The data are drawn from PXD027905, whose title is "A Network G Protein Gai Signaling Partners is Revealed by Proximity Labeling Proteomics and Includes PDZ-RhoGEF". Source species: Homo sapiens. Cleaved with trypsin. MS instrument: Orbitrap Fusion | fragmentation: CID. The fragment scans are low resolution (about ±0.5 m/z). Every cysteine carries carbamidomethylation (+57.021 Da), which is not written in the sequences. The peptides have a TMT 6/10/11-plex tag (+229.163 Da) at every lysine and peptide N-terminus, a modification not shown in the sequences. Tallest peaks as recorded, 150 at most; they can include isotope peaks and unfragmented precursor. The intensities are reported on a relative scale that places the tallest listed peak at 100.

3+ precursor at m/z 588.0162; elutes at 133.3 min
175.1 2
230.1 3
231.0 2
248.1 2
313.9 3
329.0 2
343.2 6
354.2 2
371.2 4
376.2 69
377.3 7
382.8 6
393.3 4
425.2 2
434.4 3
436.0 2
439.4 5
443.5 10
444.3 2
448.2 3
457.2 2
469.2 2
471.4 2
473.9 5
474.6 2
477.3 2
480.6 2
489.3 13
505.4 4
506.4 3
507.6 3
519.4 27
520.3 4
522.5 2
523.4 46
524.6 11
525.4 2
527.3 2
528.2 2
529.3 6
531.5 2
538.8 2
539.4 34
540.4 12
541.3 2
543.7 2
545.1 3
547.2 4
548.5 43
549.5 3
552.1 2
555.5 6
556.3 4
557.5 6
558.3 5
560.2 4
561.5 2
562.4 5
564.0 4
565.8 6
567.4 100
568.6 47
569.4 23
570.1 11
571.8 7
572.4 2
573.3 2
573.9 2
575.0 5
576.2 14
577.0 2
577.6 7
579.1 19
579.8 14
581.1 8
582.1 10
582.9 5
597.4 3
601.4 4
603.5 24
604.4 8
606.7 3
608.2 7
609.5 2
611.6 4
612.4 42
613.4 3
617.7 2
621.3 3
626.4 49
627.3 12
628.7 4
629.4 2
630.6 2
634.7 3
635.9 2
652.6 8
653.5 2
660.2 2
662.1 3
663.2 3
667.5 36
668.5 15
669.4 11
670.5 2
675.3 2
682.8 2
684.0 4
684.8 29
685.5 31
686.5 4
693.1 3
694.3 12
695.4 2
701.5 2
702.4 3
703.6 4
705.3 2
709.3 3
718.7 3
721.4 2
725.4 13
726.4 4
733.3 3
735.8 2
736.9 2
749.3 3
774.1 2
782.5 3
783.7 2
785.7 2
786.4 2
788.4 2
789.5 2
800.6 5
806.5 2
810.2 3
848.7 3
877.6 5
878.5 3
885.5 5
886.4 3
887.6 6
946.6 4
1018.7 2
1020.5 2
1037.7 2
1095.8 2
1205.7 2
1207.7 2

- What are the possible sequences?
  IPQVPLCVSYK (0.99)

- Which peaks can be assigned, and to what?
  343.2 (b(1)), 376.2 (y(1)), 377.3 (y(1)+i), 443.5 (y(5)²⁺), 519.4 (b(7)²⁺), 539.4 (y(2)), 548.5 (y(7)²⁺), 582.1 (parent-H2O³⁺), 603.5 (b(9)-H2O²⁺), 612.4 (b(9)²⁺), 626.4 (y(3)), 627.3 (y(3)+i), 667.5 (b(4)), 668.5 (b(4)+i), 694.3 (b(10)²⁺), 725.4 (y(4)), 726.4 (y(4)+i), 877.6 (b(6)), 878.5 (b(6)+i), 885.5 (y(5)), 886.4 (y(5)+i)

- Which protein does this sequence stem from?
  Bridge-like lipid transfer protein family member 2 (BLTP2, Q14667), residues 2120 to 2130.

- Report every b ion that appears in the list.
  b1, b4, b6, b7, b9 and b10.